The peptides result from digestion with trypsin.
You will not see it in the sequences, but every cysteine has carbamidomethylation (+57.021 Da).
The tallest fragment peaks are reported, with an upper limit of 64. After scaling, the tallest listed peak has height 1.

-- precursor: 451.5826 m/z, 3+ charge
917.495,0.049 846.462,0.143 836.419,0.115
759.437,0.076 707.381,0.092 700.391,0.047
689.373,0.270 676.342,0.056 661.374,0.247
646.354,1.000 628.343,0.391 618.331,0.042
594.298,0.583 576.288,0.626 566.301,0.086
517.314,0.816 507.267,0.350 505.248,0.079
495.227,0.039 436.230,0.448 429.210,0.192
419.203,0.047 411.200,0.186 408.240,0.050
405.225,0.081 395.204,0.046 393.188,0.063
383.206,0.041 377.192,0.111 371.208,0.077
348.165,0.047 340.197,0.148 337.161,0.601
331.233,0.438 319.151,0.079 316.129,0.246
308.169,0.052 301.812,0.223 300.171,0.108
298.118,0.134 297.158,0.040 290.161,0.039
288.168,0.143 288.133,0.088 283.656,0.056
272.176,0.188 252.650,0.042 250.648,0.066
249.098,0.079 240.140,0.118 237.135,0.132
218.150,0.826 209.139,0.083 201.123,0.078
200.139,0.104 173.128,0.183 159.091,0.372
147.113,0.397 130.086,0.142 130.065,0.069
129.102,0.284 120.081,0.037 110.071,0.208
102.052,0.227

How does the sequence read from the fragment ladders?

Neutral precursor mass: 1351.726 Da, from m/z 451.5826 at charge 3+.

Start at 19.018 (water plus a proton) and follow the y series from the C-terminus:
y1 147.113: +128.095 = K
y2 218.150: +71.037 = A
y3 331.233: +113.083 = L/I
y4 517.314: +186.081 = W
y5 646.354: +129.040 = E
y6 759.437: +113.083 = L/I
Interval from the last y ion to the full peptide (MH+): 593.30 = a gap, not read here

The b ions, taken from the N-terminus, build up from a proton (1.007):
b? 337.161: +336.154 = a gap, not read here
b? 436.230: +99.069 = V
b? 507.267: +71.037 = A
b? 594.298: +87.031 = S
b? 707.381: +113.083 = L/I
b? 836.419: +129.038 = E

Combined: <336.154>VASLEWLAK. These steps give only the mass of each gap. L is written for L/I.

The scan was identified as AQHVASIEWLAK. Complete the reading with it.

- AQH: calculated 336.155, observed 336.154
The peptide's calculated mass is 1351.725 Da.

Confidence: almost certain
Peaks accounted for: 147.113 (y1); 218.150 (y2); 331.233 (y3); 517.314 (y4); 646.354 (y5); 759.437 (y6); 337.161 (b3); 436.230 (b4); 507.267 (b5); 594.298 (b6); 707.381 (b7); 836.419 (b8); 129.102 (y1-H2O); 130.086 (y1-NH3); 200.139 (y2-H2O); 201.123 (y2-NH3); 250.648 (y4-NH3^2); 628.343 (y5-H2O); 319.151 (b3-H2O); 419.203 (b4-NH3); 576.288 (b6-H2O); 689.373 (b7-H2O); 566.301 (a6); 209.139 (internal-HV-CO); 237.135 (internal-HV); 272.176 (internal-WL-CO); 288.133 (internal-EW-CO); 298.118 (internal-EW-H2O); 300.171 (internal-WL); 308.169 (internal-HVA); 316.129 (internal-EW); 371.208 (internal-WLA); 395.204 (internal-HVAS); 411.200 (internal-IEW-H2O); 429.210 (internal-IEW); 110.071 (imm(H)); 159.091 (imm(W))